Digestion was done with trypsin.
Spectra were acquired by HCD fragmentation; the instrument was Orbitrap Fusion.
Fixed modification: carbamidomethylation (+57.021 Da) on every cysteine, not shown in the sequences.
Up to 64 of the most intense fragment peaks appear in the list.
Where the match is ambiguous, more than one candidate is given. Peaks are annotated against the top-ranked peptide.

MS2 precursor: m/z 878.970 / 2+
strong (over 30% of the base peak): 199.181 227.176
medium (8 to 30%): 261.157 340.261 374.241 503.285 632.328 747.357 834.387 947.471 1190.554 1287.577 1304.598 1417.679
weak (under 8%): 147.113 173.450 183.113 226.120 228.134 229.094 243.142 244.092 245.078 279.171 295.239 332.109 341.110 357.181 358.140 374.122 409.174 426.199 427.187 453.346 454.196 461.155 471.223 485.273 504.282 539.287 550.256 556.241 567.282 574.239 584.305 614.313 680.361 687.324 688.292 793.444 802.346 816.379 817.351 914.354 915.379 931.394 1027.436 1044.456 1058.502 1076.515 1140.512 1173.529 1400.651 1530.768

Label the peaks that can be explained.
147.113	y1
261.157	y2
374.241	y3
503.285	y4
632.328	y5
747.357	y6
834.387	y7
947.471	y8
1076.515	y9
1190.554	y10
1304.598	y11
1417.679	y12
1530.768	y13
227.176	b2
340.261	b3
453.346	b4
485.273	y4-H2O
614.313	y5-H2O
816.379	y7-H2O
1058.502	y9-H2O
1173.529	y10-NH3
1287.577	y11-NH3
1400.651	y12-NH3
793.444	b7-NH3
199.181	a2
228.134	internal LN
229.094	internal NN
244.092	internal NE
245.078	internal DE
332.109	internal SDE
358.140	internal NNE
374.122	internal DEE
461.155	internal SDEE
471.223	internal LNNE

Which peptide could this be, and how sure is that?
  IIILNNELSDEELNK: 0.99

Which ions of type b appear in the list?
b2, b3 and b4.

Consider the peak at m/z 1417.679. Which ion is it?
mz=1417.679; ion=y12; description=the last 12 residues (LNNELSDEELNK), charge 1+

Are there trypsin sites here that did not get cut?
None were missed.

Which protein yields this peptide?
Phosphoribosylformylglycinamidine synthase (purL, D5RA32), residues 123 to 137.